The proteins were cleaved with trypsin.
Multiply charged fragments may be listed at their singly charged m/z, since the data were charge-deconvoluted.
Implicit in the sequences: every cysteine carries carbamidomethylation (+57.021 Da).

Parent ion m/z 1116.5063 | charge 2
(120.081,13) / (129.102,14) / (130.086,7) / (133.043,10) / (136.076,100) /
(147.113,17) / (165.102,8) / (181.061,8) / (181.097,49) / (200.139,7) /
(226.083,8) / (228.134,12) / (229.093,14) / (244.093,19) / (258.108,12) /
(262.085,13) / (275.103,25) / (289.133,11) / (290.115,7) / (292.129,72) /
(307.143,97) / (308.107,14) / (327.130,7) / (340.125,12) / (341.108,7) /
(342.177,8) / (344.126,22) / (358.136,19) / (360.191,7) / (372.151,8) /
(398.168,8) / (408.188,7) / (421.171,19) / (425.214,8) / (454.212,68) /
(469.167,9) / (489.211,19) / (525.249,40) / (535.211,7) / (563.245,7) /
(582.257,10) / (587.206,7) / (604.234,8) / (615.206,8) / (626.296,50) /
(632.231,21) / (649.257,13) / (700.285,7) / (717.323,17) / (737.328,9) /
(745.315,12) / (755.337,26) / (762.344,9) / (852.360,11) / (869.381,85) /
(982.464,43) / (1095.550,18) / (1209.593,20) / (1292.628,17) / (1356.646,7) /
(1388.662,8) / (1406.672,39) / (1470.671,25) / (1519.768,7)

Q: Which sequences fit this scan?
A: YQENNINM[+15.9949]NLINETAFCK (confidence 99%)

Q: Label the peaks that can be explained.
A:
| m/z | ion |
|---|---|
| 147.113 | y1 |
| 307.143 | y2 |
| 454.212 | y3 |
| 525.249 | y4 |
| 626.296 | y5 |
| 755.337 | y6 |
| 869.381 | y7 |
| 982.464 | y8 |
| 1095.550 | y9 |
| 1209.593 | y10 |
| 1470.671 | y12 |
| 292.129 | b2 |
| 421.171 | b3 |
| 535.211 | b4 |
| 649.257 | b5 |
| 762.344 | b6 |
| 129.102 | y1-H2O |
| 130.086 | y1-NH3 |
| 289.133 | y2-H2O |
| 290.115 | y2-NH3 |
| 737.328 | y6-H2O |
| 852.360 | y7-NH3 |
| 1292.628 | y11-CH4SO |
| 1406.672 | y12-CH4SO |
| 275.103 | b2-NH3 |
| 632.231 | b5-NH3 |
| 745.315 | b6-NH3 |
| 200.139 | NI-CO internal |
| 226.083 | EN-H2O internal |
| 228.134 | NI internal |
| 229.093 | NN internal |
| 244.093 | EN internal |
| 258.108 | QE internal |
| 262.085 | NM[+15.9949] internal |
| 308.107 | FC internal |
| 340.125 | ENN-H2O internal |
| 342.177 | NNI internal |
| 358.136 | ENN internal |
| 372.151 | QEN internal |
| 489.211 | NINM[+15.9949] internal |
| 120.081 | immonium F |
| 133.043 | immonium C(cam) |
| 136.076 | immonium Y |

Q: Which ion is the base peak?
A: The peak at m/z 136.076 belongs to immonium Y, i.e. the immonium ion of tyrosine.